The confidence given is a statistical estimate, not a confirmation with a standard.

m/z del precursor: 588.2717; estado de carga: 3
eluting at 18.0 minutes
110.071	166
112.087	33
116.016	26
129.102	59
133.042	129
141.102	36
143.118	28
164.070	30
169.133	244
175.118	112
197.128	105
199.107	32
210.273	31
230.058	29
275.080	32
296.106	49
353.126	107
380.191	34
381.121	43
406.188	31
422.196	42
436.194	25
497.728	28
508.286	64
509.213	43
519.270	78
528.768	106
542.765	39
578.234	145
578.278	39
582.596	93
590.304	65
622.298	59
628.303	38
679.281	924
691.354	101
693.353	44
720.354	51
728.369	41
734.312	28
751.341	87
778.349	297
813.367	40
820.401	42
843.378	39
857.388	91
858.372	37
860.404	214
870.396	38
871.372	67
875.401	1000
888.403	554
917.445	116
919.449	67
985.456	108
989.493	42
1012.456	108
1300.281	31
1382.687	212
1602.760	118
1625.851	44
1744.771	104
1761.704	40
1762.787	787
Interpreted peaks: Imm-H = 110.071; Imm-R-NH3 = 112.087; Imm-C(cam) = 133.042; internal-PV-CO = 169.133; y1 = 175.118; internal-PV = 197.128; internal-GC[Carbamidomethyl]G = 275.080; a2 = 353.126; internal-LEH = 380.191; b2 = 381.121; b6-NH3++ = 436.194; y9-H2O++ = 497.728; internal-KLEH = 508.286; b3 = 509.213; b8++ = 542.765; y5 = 578.234; prec-NH3+++ = 582.596; b4 = 622.298; y6 = 679.281; b5-NH3 = 734.312; b5 = 751.341; y7 = 778.349; y8-H2O = 857.388; y8-NH3 = 858.372; a6 = 860.404; b6-H2O = 870.396; b6-NH3 = 871.372; y8 = 875.401; b6 = 888.403; b7 = 985.456; y9 = 1012.456; y12 = 1382.687; prec = 1762.787
Proposed peptides: {"[Carbamidomethyl]-C[Carbamidomethyl]YKLEHPVTGC[Carbamidomethyl]GER": 0.70, "C[Carbamidomethyl]YK[Carbamidomethyl]LEHPVTGC[Carbamidomethyl]GER": 0.05}

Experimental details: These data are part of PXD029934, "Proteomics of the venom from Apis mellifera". Species sampled: Apis mellifera. Conditions of this sample: material: crude venom. Cleaved with trypsin. The mass spectrometer used for acquisition was Q Exactive HF-X.